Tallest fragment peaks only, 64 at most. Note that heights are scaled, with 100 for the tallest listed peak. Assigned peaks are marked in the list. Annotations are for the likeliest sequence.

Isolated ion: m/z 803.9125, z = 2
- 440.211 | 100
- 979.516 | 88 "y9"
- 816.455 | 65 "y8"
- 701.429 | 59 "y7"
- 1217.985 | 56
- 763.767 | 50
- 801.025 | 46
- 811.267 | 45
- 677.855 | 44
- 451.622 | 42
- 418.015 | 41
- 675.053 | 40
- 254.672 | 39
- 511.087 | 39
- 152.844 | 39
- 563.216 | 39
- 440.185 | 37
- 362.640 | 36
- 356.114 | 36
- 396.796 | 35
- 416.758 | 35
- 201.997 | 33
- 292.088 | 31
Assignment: AVGSGQQYDGVGVLTR
Certainty: 60%
Other contenders: nothing close
Observed mass: 1605.810 Da

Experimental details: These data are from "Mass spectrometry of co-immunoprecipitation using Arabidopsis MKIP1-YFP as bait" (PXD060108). The sample was taken from Arabidopsis thaliana. Conditions of this sample: strain: Col-0; extract: anti-YFP co-immunoprecipitate. Protease for the digest: trypsin. Acquisition was done on Q Exactive. The peak lists were processed by MaxQuant, which moves fragments of known charge to their 1+ m/z.